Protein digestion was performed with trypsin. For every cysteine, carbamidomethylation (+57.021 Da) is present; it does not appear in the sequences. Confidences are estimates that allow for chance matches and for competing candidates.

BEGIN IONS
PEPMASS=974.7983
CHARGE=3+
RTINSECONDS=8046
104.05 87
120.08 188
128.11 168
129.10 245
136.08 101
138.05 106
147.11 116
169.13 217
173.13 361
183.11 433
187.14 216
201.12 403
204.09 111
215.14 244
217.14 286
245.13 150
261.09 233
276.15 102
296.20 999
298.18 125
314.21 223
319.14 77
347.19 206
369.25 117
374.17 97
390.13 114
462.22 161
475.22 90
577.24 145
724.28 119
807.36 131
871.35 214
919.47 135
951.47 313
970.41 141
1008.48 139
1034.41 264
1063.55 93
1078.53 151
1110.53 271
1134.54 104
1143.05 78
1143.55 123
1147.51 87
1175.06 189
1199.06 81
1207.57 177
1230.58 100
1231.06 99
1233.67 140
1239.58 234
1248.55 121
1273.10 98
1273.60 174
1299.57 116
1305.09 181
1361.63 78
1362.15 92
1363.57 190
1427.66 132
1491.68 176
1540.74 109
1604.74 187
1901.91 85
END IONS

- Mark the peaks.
  147.11 = y1 +K; 276.15 = y2 +E; 347.19 = y3 +A; 462.22 = y4 +D; 577.24 = y5 +D; 724.28 = y6 +M[Oxidation]; 871.35 = y7 +F; 1034.41 = y8 +Y; 1147.51 = y9 +L; 1248.55 = y10 +T; 1363.57 = y11 +D; 1491.68 = y12 +K; 1604.74 = y13 +I; 1901.91 = y16 +PTV; 951.47 = y16^2+; 1008.48 = y17^2+ +N; 1110.53 = y19^2+ +GF; 1175.06 = y20^2+ +E; 1239.58 = y21^2+ +E; 1305.09 = y22^2+ +M; 1361.63 = y23^2+ +L; 201.12 = b2 +VT; 314.21 = b3 +L; 129.10 = y1-18; 807.36 = y7-64; 970.41 = y8-64; 1299.57 = y11-64; 1427.66 = y12-64; 919.47 = y16-64^2+; 1078.53 = y19-64^2+; 1143.05 = y20-64^2+; 1207.57 = y21-64^2+; 1230.58 = y21-18^2+; 1231.06 = y21-17^2+; 183.11 = b2-18; 296.20 = b3-18; 173.13 = a2; 187.14 = internal TL-28; 215.14 = internal TL; 217.14 = internal LM-28; 245.13 = internal LM; 261.09 = internal ME; 298.18 = internal PTV; 319.14 = internal GFN; 374.17 = internal LME; 390.13 = internal MEE; 475.22 = internal TLME; 104.05 = M immonium; 120.08 = F immonium; 136.08 = Y immonium; 1143.55 = y20-64^2+ isotope

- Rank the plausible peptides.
  VTLMEEGFNPTVIKDTLYFM[Oxidation]DDAEK
P(correct): 99%

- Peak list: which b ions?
  b2 and b3.